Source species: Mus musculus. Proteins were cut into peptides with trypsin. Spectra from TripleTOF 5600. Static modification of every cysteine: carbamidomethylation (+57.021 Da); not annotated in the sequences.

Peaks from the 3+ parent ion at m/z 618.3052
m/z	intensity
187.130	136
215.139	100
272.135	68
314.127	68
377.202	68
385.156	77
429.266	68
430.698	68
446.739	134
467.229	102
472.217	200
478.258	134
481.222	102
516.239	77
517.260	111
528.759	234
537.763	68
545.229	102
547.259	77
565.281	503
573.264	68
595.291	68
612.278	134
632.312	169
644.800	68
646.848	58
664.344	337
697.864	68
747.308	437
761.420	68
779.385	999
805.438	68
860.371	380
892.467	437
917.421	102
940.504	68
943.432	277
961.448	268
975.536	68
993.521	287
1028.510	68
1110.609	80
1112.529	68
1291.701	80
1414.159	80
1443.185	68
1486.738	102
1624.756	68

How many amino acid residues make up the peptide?
Residue count: 16.

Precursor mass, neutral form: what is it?
The expression (m/z − 1.00728) × 3 evaluates to 1851.894 Da.

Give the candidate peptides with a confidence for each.
ERCVSDLTLDVSTTEK, probability 0.99

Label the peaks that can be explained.
int LT = 215.139, y3 = 377.202, b7 2+ = 430.698, y8 2+ = 446.739, b8-H2O 2+ = 472.217, y4 = 478.258, b8 2+ = 481.222, b9-H2O 2+ = 528.759, b9 2+ = 537.763, y5 = 565.281, b10 2+ = 595.291, y6 = 664.344, b6 = 747.308, y7 = 779.385, y8 = 892.467, b8-H2O = 943.432, b8 = 961.448, y9 = 993.521

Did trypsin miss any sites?
Yes, 1: after R2.

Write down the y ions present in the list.
y3, y4, y5, y6, y7, y8 and y9.

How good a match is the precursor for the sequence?
The calculated m/z is 618.3034, so the error is +2.9 ppm.